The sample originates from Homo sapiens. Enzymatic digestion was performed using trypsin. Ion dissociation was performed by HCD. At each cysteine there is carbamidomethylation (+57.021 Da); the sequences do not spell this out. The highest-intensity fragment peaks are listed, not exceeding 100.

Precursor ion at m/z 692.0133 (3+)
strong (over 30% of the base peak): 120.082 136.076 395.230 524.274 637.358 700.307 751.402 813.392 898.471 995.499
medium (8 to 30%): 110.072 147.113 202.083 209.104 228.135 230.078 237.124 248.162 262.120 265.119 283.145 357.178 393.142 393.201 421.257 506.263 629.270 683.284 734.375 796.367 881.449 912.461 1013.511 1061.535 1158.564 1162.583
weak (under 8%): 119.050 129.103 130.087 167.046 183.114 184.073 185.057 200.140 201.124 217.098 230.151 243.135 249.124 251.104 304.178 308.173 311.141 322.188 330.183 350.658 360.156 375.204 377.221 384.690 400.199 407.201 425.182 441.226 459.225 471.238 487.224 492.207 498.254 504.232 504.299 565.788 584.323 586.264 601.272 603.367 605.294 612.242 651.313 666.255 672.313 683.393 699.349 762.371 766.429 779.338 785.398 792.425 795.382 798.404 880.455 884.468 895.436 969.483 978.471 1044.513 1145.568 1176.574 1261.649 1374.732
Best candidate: NDYVHALVTYFNIEFTK
Confidence: 0.99
Modifications: none; Chemical formula: C98H140N22O28; Calculated monoisotopic mass: 2073.0207 Da; Bonds covered: 15 of 16; Protein's organism: Homo sapiens
Explained peaks:
- 147.113: y1
- 248.162: y2
- 395.230: y3
- 524.274: y4
- 637.358: y5
- 751.402: y6
- 898.471: y7
- 1061.535: y8
- 1162.583: y9
- 1261.649: y10
- 1374.732: y11
- 230.078: b2
- 393.142: b3
- 492.207: b4
- 629.270: b5
- 700.307: b6
- 350.658: b6++
- 813.392: b7
- 407.201: b7++
- 912.461: b8
- 1013.511: b9
- 1176.574: b10
- 129.103: y1-H2O
- 130.087: y1-NH3
- 230.151: y2-H2O
- 377.221: y3-H2O
- 506.263: y4-H2O
- 734.375: y6-NH3
- 880.455: y7-H2O
- 881.449: y7-NH3
- 441.226: y7-NH3++
- 1044.513: y8-NH3
- 612.242: b5-NH3
- 683.284: b6-NH3
- 795.382: b7-H2O
- 796.367: b7-NH3
- 895.436: b8-NH3
- 995.499: b9-H2O
- 498.254: b9-H2O++
- 1158.564: b10-H2O
- 202.083: a2
- 601.272: a5
- 672.313: a6
- 785.398: a7
- 884.468: a8
- 183.114: int. VT-H2O
- 200.140: int. NI-CO
- 201.124: int. VT
- 209.104: int. HA
- 228.135: int. NI
- 237.124: int. TY-CO
- 243.135: int. IE
- 249.124: int. FT
- 262.120: int. FN
- 265.119: int. TY
- 283.145: int. YF-CO
- 308.173: int. VHA
- 311.141: int. YF
- 322.188: int. HAL
- 357.178: int. NIE
- 375.204: int. FNI
- 400.199: int. YVH
- 421.257: int. VHAL
- 425.182: int. YFN
- 471.238: int. YVHA
- 110.072: imm. H
- 120.082: imm. F
- 136.076: imm. Y